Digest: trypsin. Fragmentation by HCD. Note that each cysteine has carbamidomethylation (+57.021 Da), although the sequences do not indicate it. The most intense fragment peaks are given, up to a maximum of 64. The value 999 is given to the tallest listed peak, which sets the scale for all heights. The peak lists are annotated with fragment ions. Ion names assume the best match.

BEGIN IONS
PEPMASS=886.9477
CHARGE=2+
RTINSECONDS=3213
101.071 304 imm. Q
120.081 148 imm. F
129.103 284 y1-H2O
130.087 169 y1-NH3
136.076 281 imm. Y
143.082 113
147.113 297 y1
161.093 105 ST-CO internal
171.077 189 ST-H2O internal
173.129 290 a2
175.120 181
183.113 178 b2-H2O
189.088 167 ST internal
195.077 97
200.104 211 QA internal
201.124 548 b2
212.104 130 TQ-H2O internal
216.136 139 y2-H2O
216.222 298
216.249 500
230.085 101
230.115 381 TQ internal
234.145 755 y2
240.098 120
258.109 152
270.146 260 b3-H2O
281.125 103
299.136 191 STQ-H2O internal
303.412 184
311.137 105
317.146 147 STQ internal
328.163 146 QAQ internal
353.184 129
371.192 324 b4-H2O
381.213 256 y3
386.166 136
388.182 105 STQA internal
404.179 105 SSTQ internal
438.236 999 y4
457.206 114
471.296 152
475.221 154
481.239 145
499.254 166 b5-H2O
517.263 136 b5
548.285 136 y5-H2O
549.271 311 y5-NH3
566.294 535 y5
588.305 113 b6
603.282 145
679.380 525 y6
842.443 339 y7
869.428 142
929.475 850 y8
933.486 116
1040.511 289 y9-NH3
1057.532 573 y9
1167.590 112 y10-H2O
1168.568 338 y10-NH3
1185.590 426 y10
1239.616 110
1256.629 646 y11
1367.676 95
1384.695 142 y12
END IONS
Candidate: LSSTQAQQSYLQGFSK
Confidence: near certain, 99%
Chemical formula: C77H121N21O27
Monoisotopic mass: 1771.8741 Da
Precursor error: +3.8 ppm
Intensity explained: 79%
Bond coverage: 13 of 15
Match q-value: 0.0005
Measured neutral mass: 1771.881 Da
Residues the ladder does not order: L1-S2, S3-T4